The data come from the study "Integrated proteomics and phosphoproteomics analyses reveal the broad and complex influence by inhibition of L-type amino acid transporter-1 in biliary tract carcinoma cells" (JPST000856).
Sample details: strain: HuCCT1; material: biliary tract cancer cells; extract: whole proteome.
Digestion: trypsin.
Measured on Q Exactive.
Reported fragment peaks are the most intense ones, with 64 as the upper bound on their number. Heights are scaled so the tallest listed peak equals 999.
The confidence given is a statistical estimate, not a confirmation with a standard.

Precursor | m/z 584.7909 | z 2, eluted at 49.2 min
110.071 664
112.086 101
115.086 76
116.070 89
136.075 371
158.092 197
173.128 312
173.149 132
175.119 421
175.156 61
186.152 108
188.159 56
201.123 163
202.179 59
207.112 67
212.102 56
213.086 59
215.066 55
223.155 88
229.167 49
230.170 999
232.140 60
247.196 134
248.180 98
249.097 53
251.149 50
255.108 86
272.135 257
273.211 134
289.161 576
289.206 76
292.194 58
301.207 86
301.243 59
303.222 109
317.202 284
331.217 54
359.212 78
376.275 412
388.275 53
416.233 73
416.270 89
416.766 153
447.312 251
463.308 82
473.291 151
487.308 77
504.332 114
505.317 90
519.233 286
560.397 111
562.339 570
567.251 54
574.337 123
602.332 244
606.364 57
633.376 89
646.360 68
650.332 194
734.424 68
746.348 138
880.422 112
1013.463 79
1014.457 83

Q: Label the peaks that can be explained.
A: imm(R-17) at 112.086 | imm(Y) at 136.075 | y1-17 at 158.092 | y1 at 175.119 | tag ion at 230.170 | y2-17 at 272.135 | y2 at 289.161 | a1 at 289.206 | b1 at 317.202 | a2 at 388.275 | b2 at 416.270 | b3 at 473.291 | y4 at 567.251 | a4 at 574.337 | b4 at 602.332 | b6 at 880.422

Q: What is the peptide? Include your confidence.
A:
* (+229.16)-SVGQ(+0.98)YDNR	99%

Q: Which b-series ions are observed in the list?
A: b1, b2, b3, b4 and b6.

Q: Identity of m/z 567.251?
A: Peak m/z 567.251 -> y4: the last 4 residues (YDNR), charge 1+.

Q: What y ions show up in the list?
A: y1, y2 and y4.